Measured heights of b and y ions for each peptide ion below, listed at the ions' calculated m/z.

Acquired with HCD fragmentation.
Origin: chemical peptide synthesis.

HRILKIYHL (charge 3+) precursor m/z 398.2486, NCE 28
132.102:41 = y1
147.587:11 = b2++
204.129:10 = b3++
260.671:18 = b4++
269.161:67 = y2
294.167:21 = b2
324.719:38 = b5++
393.747:3 = y6++
407.251:10 = b3
432.224:25 = y3
462.793:20 = b7++
520.335:21 = b4
528.340:10 = y8++
531.322:100 = b8++
545.308:26 = y4
648.430:21 = b5
673.403:13 = y5
761.514:7 = b6
924.578:10 = b7

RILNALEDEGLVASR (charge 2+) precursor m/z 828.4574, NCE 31
175.119:36 = y1
262.151:6 = y2
270.192:4 = b2
333.188:8 = y3
383.277:5 = b3
405.745:1 = b7++
432.257:6 = y4
463.259:2 = b8++
497.319:8 = b4
527.780:4 = b9++
545.341:2 = y5
556.291:10 = b10++
568.357:4 = b5
602.362:36 = y6
612.833:4 = b11++
662.367:2 = b12++
681.441:7 = b6
731.405:100 = y7
810.483:21 = b7
846.432:20 = y8
925.510:76 = b8
975.474:6 = y9
1054.553:14 = b9
1088.558:8 = y10
1111.574:15 = b10
1159.595:7 = y11
1224.658:16 = b11
1323.727:9 = b12
1386.722:7 = y13
1394.764:5 = b13
1499.806:11 = y14

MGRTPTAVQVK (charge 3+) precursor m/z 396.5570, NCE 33
147.113:80 = y1
173.089:6 = b3++
189.069:2 = b2
223.613:7 = b4++
237.158:3 = y4++
246.181:62 = y2
272.139:21 = b5++
322.663:3 = b6++
345.170:18 = b3
371.727:5 = y7++
374.240:28 = y3
446.218:33 = b4
473.308:44 = y4
500.301:3 = y9++
528.812:100 = y10++
544.345:59 = y5
644.318:12 = b6
645.393:15 = y6
715.356:14 = b7
742.446:7 = y7
814.424:5 = b8
843.493:3 = y8